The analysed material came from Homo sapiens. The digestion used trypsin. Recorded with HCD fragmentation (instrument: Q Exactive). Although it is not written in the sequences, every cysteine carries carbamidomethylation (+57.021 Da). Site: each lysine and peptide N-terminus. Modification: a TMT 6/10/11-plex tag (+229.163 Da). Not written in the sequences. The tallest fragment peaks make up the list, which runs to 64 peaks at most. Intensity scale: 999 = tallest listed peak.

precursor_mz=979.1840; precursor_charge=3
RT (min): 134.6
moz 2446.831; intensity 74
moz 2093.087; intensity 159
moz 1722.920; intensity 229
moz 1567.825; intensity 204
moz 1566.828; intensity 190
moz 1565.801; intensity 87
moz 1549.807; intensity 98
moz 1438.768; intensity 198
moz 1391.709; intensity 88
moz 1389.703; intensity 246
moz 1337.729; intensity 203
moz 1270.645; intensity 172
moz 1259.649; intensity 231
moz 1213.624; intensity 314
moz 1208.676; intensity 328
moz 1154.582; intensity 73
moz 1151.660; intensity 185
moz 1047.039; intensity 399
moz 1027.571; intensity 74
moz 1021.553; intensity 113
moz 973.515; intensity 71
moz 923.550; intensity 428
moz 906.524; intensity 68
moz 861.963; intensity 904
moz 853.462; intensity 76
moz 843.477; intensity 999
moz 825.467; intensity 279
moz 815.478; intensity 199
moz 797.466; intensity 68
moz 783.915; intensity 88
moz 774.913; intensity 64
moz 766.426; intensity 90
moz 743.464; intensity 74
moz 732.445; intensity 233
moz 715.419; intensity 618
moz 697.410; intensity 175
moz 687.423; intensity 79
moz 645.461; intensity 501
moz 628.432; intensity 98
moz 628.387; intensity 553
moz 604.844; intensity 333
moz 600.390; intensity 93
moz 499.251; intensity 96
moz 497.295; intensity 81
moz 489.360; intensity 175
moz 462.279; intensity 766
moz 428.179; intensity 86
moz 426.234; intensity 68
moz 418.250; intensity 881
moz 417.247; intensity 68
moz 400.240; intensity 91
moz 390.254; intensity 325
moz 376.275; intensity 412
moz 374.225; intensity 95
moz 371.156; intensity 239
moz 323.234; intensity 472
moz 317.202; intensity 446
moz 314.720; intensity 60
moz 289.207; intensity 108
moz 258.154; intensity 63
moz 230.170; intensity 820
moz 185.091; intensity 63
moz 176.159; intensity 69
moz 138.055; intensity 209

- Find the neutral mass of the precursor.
  Multiplying (m/z − 1.00728) by 3 gives a neutral mass of 2934.530 Da.

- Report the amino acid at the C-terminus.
  Lysine, symbol K.

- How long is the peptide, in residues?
  Length: 23 residues.

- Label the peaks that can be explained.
  - 185.09: int. PS
- 230.17: cleaved tag
- 289.21: a1+
- 314.72: y3-NH3++
- 317.20: b1+
- 323.23: y3++
- 371.16: int. PSAN[Deamidated]
- 376.28: y1+
- 390.25: a2+
- 400.24: b2-H2O+
- 418.25: b2+
- 426.23: int. PLSQ
- 428.18: int. PSAN[Deamidated]G
- 462.28: y5++
- 489.36: y2+
- 497.30: b3-H2O+
- 600.39: a4+
- 604.84: y8++
- 628.39: b4+
- 628.43: y3-NH3+
- 645.46: y3+
- 687.42: a5+
- 697.41: b5-H2O+
- 715.42: b5+
- 743.46: y4-NH3+
- 774.91: y11-H2O++
- 783.92: y11++
- 815.48: a6+
- 825.47: b6-H2O+
- 843.48: b6+
- 861.96: y13++
- 906.52: y5-NH3+
- 923.55: y5+
- 973.52: precursor-NH3+++
- 1021.55: y6-NH3+
- 1047.04: y17++
- 1151.66: y7+
- 1154.58: y19++
- 1208.68: y8+
- 1213.62: b10+
- 1259.65: y21++
- 1270.65: b11+
- 1337.73: y9+
- 1438.77: y10+
- 1549.81: y11-NH3+
- 1566.83: y11+
- 1567.83: y11+ 13C
- 1722.92: y13+

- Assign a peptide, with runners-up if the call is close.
  STPLSQPSAN[Deamidated]GVQTEGLDYDRLK, 99%

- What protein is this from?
  Protein enabled homolog (ENAH, Q8N8S7), residues 537 to 559.

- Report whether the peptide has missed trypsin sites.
  1 altogether: after R21.

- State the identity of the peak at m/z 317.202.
  The ion at m/z 317.202 is b1+, corresponding to the first residue (S), charge 1+.

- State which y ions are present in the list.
  y1, y2, y3, y5, y7, y8, y9, y10, y11, y13, y17, y19 and y21.